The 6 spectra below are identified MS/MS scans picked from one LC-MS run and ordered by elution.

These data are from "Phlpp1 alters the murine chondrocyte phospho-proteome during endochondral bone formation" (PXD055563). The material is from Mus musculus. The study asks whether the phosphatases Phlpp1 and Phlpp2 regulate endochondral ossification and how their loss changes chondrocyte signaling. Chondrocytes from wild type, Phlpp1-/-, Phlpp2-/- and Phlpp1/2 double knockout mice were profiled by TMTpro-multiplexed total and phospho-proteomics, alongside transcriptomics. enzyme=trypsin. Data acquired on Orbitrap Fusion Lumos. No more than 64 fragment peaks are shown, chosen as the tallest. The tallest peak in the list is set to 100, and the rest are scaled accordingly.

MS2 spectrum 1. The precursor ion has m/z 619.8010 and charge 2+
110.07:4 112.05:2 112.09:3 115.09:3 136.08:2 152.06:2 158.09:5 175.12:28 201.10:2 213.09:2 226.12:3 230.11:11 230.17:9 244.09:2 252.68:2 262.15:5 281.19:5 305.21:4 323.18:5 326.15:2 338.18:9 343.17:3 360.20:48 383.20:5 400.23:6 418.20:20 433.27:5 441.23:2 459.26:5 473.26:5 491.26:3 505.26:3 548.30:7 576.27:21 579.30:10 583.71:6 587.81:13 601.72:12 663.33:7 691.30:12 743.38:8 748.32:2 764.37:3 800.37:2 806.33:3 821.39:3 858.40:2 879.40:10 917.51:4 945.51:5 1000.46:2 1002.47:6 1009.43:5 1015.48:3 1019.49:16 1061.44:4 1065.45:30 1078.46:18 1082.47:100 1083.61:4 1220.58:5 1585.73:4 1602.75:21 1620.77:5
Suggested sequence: (tmtpro)-QDDTDQGR, very high
Elemental formula: C42[13C]7H80N14[15N]2O21 | Protein match: E3 ubiquitin-protein ligase Praja-2 (Pja2, Q80U04) | Observed mass: 1237.587 Da
Assignments:
110.07 4 unassigned
112.05 2 unassigned
112.09 3 imm R-NH3
115.09 3 unassigned
136.08 2 unassigned
152.06 2 unassigned
158.09 5 y_1-NH3
175.12 28 y_1
201.10 2 unassigned
213.09 2 unassigned
226.12 3 unassigned
230.11 11 unassigned
230.17 9 unassigned
244.09 2 unassigned
252.68 2 unassigned
262.15 5 unassigned
281.19 5 unassigned
305.21 4 cleaved tag
323.18 5 unassigned
326.15 2 unassigned
338.18 9 unassigned
343.17 3 y_3-NH3
360.20 48 y_3
383.20 5 unassigned
400.23 6 unassigned
418.20 20 unassigned
433.27 5 b_1
441.23 2 unassigned
459.26 5 unassigned
473.26 5 unassigned
491.26 3 unassigned
505.26 3 unassigned
548.30 7 b_2
576.27 21 y_5
579.30 10 unassigned
583.71 6 unassigned
587.81 13 unassigned
601.72 12 unassigned
663.33 7 b_3
691.30 12 y_6
743.38 8 unassigned
748.32 2 unassigned
764.37 3 b_4
800.37 2 unassigned
806.33 3 y_7
821.39 3 unassigned
858.40 2 unassigned
879.40 10 b_5
917.51 4 unassigned
945.51 5 unassigned
1000.46 2 unassigned
1002.47 6 unassigned
1009.43 5 unassigned
1015.48 3 unassigned
1019.49 16 unassigned
1061.44 4 unassigned
1065.45 30 unassigned
1078.46 18 unassigned
1082.47 100 unassigned
1083.61 4 unassigned
1220.58 5 unassigned
1585.73 4 unassigned
1602.75 21 unassigned
1620.77 5 unassigned

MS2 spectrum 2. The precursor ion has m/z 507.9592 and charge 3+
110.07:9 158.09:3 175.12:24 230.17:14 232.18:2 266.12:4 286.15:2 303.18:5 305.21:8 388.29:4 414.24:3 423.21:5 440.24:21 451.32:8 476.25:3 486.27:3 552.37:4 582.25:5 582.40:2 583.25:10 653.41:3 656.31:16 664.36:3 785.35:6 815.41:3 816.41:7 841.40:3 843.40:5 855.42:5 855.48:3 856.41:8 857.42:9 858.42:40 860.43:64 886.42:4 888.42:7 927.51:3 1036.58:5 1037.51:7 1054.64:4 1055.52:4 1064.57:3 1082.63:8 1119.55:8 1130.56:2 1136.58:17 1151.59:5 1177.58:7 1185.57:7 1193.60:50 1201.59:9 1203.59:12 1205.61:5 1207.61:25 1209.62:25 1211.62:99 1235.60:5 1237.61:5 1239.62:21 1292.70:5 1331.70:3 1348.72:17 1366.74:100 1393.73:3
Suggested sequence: (tmtpro)-K(tmtpro)ESEHQR, high
Elemental formula: C52[13C]14H110N16[15N]4O20 | Protein match: MICOS complex subunit Mic19 (Chchd3, Q9CRB9) | Observed mass: 1520.856 Da
Assignments:
110.07 9 imm H
158.09 3 y_1-NH3
175.12 24 y_1
230.17 14 unassigned
232.18 2 unassigned
266.12 4 unassigned
286.15 2 y_2-NH3
303.18 5 y_2
305.21 8 cleaved tag
388.29 4 unassigned
414.24 3 unassigned
423.21 5 y_3-NH3
440.24 21 y_3
451.32 8 unassigned
476.25 3 unassigned
486.27 3 unassigned
552.37 4 unassigned
582.25 5 unassigned
582.40 2 unassigned
583.25 10 unassigned
653.41 3 unassigned
656.31 16 y_5
664.36 3 unassigned
785.35 6 y_6
815.41 3 unassigned
816.41 7 unassigned
841.40 3 unassigned
843.40 5 unassigned
855.42 5 unassigned
855.48 3 unassigned
856.41 8 unassigned
857.42 9 unassigned
858.42 40 unassigned
860.43 64 unassigned
886.42 4 unassigned
888.42 7 unassigned
927.51 3 unassigned
1036.58 5 unassigned
1037.51 7 unassigned
1054.64 4 a_4
1055.52 4 unassigned
1064.57 3 unassigned
1082.63 8 b_4
1119.55 8 unassigned
1130.56 2 unassigned
1136.58 17 unassigned
1151.59 5 unassigned
1177.58 7 unassigned
1185.57 7 unassigned
1193.60 50 unassigned
1201.59 9 unassigned
1203.59 12 unassigned
1205.61 5 unassigned
1207.61 25 unassigned
1209.62 25 unassigned
1211.62 99 unassigned
1235.60 5 unassigned
1237.61 5 unassigned
1239.62 21 unassigned
1292.70 5 unassigned
1331.70 3 unassigned
1348.72 17 unassigned
1366.74 100 unassigned
1393.73 3 unassigned

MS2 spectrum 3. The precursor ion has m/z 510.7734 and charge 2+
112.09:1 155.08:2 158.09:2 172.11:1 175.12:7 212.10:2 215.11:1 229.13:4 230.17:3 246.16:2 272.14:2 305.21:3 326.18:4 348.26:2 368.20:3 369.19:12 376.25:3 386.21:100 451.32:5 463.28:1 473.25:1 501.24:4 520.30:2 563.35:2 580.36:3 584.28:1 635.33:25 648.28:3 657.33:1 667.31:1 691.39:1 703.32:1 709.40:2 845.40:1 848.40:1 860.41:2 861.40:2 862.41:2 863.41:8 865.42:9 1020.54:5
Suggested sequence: (tmtpro)-ASGDPGGR, very high
Elemental formula: C35[13C]7H70N12[15N]2O15 | Protein match: tRNA (guanine(26)-N(2))-dimethyltransferase (Trmt1, Q3TX08) | Observed mass: 1019.532 Da
Assignments:
112.09 1 imm R-NH3
155.08 2 int(PG)
158.09 2 y_1-NH3
172.11 1 unassigned
175.12 7 y_1
212.10 2 int(PGG)
215.11 1 y_2-NH3
229.13 4 unassigned
230.17 3 unassigned
246.16 2 unassigned
272.14 2 y_3-NH3
305.21 3 cleaved tag
326.18 4 unassigned
348.26 2 a_1
368.20 3 y_4-H2O
369.19 12 y_4-NH3
376.25 3 b_1
386.21 100 y_4
451.32 5 unassigned
463.28 1 b_2
473.25 1 unassigned
501.24 4 y_5
520.30 2 b_3
563.35 2 unassigned
580.36 3 unassigned
584.28 1 unassigned
635.33 25 b_4
648.28 3 unassigned
657.33 1 unassigned
667.31 1 unassigned
691.39 1 unassigned
703.32 1 unassigned
709.40 2 unassigned
845.40 1 unassigned
848.40 1 unassigned
860.41 2 unassigned
861.40 2 unassigned
862.41 2 unassigned
863.41 8 unassigned
865.42 9 unassigned
1020.54 5 p

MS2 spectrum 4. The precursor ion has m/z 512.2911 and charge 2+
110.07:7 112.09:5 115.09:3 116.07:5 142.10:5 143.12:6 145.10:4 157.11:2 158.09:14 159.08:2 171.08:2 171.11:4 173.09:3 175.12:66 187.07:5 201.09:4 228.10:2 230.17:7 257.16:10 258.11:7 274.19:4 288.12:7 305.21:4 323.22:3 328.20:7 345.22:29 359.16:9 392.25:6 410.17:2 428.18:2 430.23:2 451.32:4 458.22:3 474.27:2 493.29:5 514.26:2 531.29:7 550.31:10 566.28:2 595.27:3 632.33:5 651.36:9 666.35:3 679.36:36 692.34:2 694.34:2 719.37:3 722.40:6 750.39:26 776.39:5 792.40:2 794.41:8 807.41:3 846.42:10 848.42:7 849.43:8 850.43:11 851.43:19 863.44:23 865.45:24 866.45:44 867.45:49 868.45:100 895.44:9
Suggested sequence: (tmtpro)-STGEAVR, very high
Elemental formula: C36[13C]7H75N11[15N]2O15 | Protein match: T-complex protein 1 subunit alpha (Tcp1, P11983) | Observed mass: 1022.568 Da
Assignments:
110.07 7 unassigned
112.09 5 imm R-NH3
115.09 3 unassigned
116.07 5 unassigned
142.10 5 unassigned
143.12 6 unassigned
145.10 4 unassigned
157.11 2 y_1-H2O
158.09 14 y_1-NH3
159.08 2 unassigned
171.08 2 unassigned
171.11 4 unassigned
173.09 3 unassigned
175.12 66 y_1
187.07 5 unassigned
201.09 4 unassigned
228.10 2 unassigned
230.17 7 unassigned
257.16 10 y_2-NH3
258.11 7 int(GEA)
274.19 4 y_2
288.12 7 int(TGE)
305.21 4 cleaved tag
323.22 3 unassigned
328.20 7 y_3-NH3
345.22 29 y_3
359.16 9 int(TGEA)
392.25 6 b_1
410.17 2 unassigned
428.18 2 unassigned
430.23 2 unassigned
451.32 4 unassigned
458.22 3 unassigned
474.27 2 y_4
493.29 5 b_2
514.26 2 y_5-NH3
531.29 7 y_5
550.31 10 b_3
566.28 2 unassigned
595.27 3 unassigned
632.33 5 y_6
651.36 9 a_4
666.35 3 unassigned
679.36 36 b_4
692.34 2 unassigned
694.34 2 unassigned
719.37 3 unassigned
722.40 6 a_5
750.39 26 b_5
776.39 5 unassigned
792.40 2 unassigned
794.41 8 unassigned
807.41 3 unassigned
846.42 10 unassigned
848.42 7 unassigned
849.43 8 unassigned
850.43 11 unassigned
851.43 19 unassigned
863.44 23 unassigned
865.45 24 unassigned
866.45 44 unassigned
867.45 49 unassigned
868.45 100 unassigned
895.44 9 unassigned

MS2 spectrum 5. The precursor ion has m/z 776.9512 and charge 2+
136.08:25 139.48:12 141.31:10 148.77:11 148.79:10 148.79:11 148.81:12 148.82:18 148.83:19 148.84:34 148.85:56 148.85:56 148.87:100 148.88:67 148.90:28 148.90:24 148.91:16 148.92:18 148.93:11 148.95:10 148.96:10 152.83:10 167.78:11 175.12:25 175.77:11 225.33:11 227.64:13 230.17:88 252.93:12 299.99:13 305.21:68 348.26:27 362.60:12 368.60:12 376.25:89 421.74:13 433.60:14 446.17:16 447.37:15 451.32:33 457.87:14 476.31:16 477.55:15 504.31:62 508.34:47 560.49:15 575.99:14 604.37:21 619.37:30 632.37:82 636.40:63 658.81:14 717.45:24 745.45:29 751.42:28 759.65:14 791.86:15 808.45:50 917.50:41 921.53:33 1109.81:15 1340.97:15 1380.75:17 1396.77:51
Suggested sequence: (tmtpro)-AQQLGDQGK(tmtpro), very high
Elemental formula: C54[13C]14H115N15[15N]4O21 | Protein match: Phosphopentomutase (Pgm2, Q7TSV4) | Observed mass: 1551.888 Da
Assignments:
136.08 25 unassigned
139.48 12 unassigned
141.31 10 unassigned
148.77 11 unassigned
148.79 10 unassigned
148.79 11 unassigned
148.81 12 unassigned
148.82 18 unassigned
148.83 19 unassigned
148.84 34 unassigned
148.85 56 unassigned
148.85 56 unassigned
148.87 100 unassigned
148.88 67 unassigned
148.90 28 unassigned
148.90 24 unassigned
148.91 16 unassigned
148.92 18 unassigned
148.93 11 unassigned
148.95 10 unassigned
148.96 10 unassigned
152.83 10 unassigned
167.78 11 unassigned
175.12 25 unassigned
175.77 11 unassigned
225.33 11 unassigned
227.64 13 unassigned
230.17 88 unassigned
252.93 12 unassigned
299.99 13 unassigned
305.21 68 cleaved tag
348.26 27 a_1
362.60 12 unassigned
368.60 12 unassigned
376.25 89 b_1
421.74 13 unassigned
433.60 14 unassigned
446.17 16 unassigned
447.37 15 unassigned
451.32 33 y_1
457.87 14 unassigned
476.31 16 a_2
477.55 15 unassigned
504.31 62 b_2
508.34 47 y_2
560.49 15 unassigned
575.99 14 unassigned
604.37 21 a_3
619.37 30 y_3-NH3
632.37 82 b_3
636.40 63 y_3
658.81 14 unassigned
717.45 24 a_4
745.45 29 b_4
751.42 28 y_4
759.65 14 unassigned
791.86 15 unassigned
808.45 50 y_5
917.50 41 b_6
921.53 33 y_6
1109.81 15 unassigned
1340.97 15 unassigned
1380.75 17 unassigned
1396.77 51 unassigned

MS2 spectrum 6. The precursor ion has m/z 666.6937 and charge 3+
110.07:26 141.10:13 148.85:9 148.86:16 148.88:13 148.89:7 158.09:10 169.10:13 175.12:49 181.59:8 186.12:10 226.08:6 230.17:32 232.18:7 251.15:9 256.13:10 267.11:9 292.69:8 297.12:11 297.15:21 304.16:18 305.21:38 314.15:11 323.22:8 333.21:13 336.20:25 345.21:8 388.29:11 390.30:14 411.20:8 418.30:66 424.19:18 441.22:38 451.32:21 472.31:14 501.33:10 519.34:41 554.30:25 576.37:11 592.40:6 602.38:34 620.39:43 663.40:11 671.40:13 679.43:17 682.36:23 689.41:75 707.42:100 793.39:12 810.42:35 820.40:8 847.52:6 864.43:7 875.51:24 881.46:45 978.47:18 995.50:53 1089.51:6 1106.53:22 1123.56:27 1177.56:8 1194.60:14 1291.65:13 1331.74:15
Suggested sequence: (tmtpro)-LTTSPAQNAQQLHER, very high
Elemental formula: C78[13C]7H141N25[15N]2O28 | Protein match: Engulfment and cell motility protein 1 (Elmo1, Q8BPU7) | Observed mass: 1997.059 Da
Assignments:
110.07 26 imm H
141.10 13 int(PA-CO)
148.85 9 unassigned
148.86 16 unassigned
148.88 13 unassigned
148.89 7 unassigned
158.09 10 y_1-NH3
169.10 13 int(PA)
175.12 49 y_1
181.59 8 unassigned
186.12 10 unassigned
226.08 6 unassigned
230.17 32 unassigned
232.18 7 unassigned
251.15 9 int(LH)
256.13 10 unassigned
267.11 9 int(HE)
292.69 8 unassigned
297.12 11 unassigned
297.15 21 int(PAQ)
304.16 18 y_2
305.21 38 cleaved tag
314.15 11 int(AQN)
323.22 8 unassigned
333.21 13 unassigned
336.20 25 unassigned
345.21 8 unassigned
388.29 11 unassigned
390.30 14 a_1
411.20 8 int(PAQN)
418.30 66 b_1
424.19 18 y_3-NH3
441.22 38 y_3
451.32 21 unassigned
472.31 14 unassigned
501.33 10 b_2-H2O
519.34 41 b_2
554.30 25 y_4
576.37 11 unassigned
592.40 6 a_3
602.38 34 b_3-H2O
620.39 43 b_3
663.40 11 unassigned
671.40 13 unassigned
679.43 17 a_4
682.36 23 y_5
689.41 75 b_4-H2O
707.42 100 b_4
793.39 12 y_6-NH3
810.42 35 y_6
820.40 8 unassigned
847.52 6 a_6
864.43 7 y_7-NH3
875.51 24 b_6
881.46 45 y_7
978.47 18 y_8-NH3
995.50 53 y_8
1089.51 6 unassigned
1106.53 22 y_9-NH3
1123.56 27 y_9
1177.56 8 y_10-NH3
1194.60 14 y_10
1291.65 13 y_11
1331.74 15 unassigned